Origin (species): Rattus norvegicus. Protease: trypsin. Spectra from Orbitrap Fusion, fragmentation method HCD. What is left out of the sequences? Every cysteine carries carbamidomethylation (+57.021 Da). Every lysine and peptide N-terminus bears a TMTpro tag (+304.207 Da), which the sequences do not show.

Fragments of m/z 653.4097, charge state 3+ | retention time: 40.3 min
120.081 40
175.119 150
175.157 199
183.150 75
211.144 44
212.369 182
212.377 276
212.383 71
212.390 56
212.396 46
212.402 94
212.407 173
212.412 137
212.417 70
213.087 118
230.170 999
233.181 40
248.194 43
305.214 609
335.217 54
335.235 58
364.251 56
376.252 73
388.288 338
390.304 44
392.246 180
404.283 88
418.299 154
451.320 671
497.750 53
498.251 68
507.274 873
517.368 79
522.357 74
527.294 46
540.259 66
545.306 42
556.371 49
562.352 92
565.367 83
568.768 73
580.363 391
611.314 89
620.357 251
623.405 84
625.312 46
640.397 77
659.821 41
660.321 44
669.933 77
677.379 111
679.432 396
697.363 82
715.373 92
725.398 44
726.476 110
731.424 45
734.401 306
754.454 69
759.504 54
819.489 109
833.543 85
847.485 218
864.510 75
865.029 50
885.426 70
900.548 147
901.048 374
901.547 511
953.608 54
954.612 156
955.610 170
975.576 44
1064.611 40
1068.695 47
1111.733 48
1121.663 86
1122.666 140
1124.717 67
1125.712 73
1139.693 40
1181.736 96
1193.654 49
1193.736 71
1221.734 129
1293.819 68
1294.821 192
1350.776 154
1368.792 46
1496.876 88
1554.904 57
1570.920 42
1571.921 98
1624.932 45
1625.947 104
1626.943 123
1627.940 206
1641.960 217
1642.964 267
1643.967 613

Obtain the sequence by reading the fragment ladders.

The 3+ precursor at m/z 653.4097 corresponds to a neutral mass of 1957.207 Da.

y ladder (C-terminus first), start = water + proton (19.018):
y1 451.320: +432.302 = K(+304.21)
y2 580.363: +129.043 = E
y3 679.432: +99.069 = V
y4 1111.733: +432.301 = K(+304.21)
Between the last y ion and the whole peptide (MH+): 846.48 = an open gap

Here is the b series, read from the N-terminus and starting from a proton (1.007):
b1 392.246: +391.239 = S with the terminal +304.21
b2 507.274: +115.028 = D
b3 620.357: +113.083 = L/I
b4 677.379: +57.022 = G
b5 734.401: +57.022 = G
b6 847.485: +113.084 = L/I

Sequence matched: SDLGGIKVEK (theoretical mass 1957.203 Da). The masses do not tell L from I, so that choice is not read from the ladders.

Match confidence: 99%
Matched peaks: 451.320 [y1] | 580.363 [y2] | 679.432 [y3] | 1111.733 [y4] | 556.371 [y4++] | 669.933 [y7++] | 726.476 [y8++] | 392.246 [b1] | 507.274 [b2] | 620.357 [b3] | 677.379 [b4] | 734.401 [b5] | 847.485 [b6] | 640.397 [b7++] | 754.454 [b9++] | 562.352 [y2-H2O] | 364.251 [a1] | 819.489 [a6] | 305.214 [cleaved tag]